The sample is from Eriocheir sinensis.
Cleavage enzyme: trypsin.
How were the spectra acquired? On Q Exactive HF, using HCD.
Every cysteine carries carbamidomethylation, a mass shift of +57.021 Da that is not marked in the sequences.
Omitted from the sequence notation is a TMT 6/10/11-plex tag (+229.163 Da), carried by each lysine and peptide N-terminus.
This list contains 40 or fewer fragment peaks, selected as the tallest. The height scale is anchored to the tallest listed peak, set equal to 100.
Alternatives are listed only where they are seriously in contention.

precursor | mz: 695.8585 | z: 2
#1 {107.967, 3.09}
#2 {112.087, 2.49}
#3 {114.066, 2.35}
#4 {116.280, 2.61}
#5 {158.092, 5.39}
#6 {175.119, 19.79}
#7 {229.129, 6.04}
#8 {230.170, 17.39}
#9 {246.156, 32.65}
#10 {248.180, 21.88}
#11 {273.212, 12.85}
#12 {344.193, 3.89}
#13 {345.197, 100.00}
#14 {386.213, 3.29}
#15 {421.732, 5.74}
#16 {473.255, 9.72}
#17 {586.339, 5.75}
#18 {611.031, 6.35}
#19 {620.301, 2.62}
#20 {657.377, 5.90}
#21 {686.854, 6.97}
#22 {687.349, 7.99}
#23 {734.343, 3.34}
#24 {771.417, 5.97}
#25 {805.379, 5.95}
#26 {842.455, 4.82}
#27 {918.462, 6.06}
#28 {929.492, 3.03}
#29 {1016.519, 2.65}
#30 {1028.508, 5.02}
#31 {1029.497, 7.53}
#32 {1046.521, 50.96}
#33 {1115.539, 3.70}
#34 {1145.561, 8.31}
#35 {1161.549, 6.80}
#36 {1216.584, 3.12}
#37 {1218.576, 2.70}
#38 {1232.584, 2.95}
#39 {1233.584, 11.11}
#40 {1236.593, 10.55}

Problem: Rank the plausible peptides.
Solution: N(deam)QLANASSEAR (secure, 99%)

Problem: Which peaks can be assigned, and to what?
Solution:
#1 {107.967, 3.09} none
#2 {112.087, 2.49} imm. R-NH3
#3 {114.066, 2.35} none
#4 {116.280, 2.61} none
#5 {158.092, 5.39} y1-NH3
#6 {175.119, 19.79} y1
#7 {229.129, 6.04} y2-NH3
#8 {230.170, 17.39} whole tag
#9 {246.156, 32.65} y2
#10 {248.180, 21.88} none
#11 {273.212, 12.85} none
#12 {344.193, 3.89} none
#13 {345.197, 100.00} b1
#14 {386.213, 3.29} none
#15 {421.732, 5.74} none
#16 {473.255, 9.72} b2
#17 {586.339, 5.75} b3
#18 {611.031, 6.35} none
#19 {620.301, 2.62} y6
#20 {657.377, 5.90} b4
#21 {686.854, 6.97} p-H2O++
#22 {687.349, 7.99} p-NH3++
#23 {734.343, 3.34} y7
#24 {771.417, 5.97} b5
#25 {805.379, 5.95} y8
#26 {842.455, 4.82} b6
#27 {918.462, 6.06} y9
#28 {929.492, 3.03} b7
#29 {1016.519, 2.65} b8
#30 {1028.508, 5.02} y10-H2O
#31 {1029.497, 7.53} y10-NH3
#32 {1046.521, 50.96} y10
#33 {1115.539, 3.70} none
#34 {1145.561, 8.31} b9
#35 {1161.549, 6.80} none
#36 {1216.584, 3.12} none
#37 {1218.576, 2.70} none
#38 {1232.584, 2.95} none
#39 {1233.584, 11.11} none
#40 {1236.593, 10.55} none

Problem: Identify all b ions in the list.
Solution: b1, b2, b3, b4, b5, b6, b7, b8 and b9.

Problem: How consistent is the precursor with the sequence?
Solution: The expected m/z is 695.8598, making the error -1.9 ppm.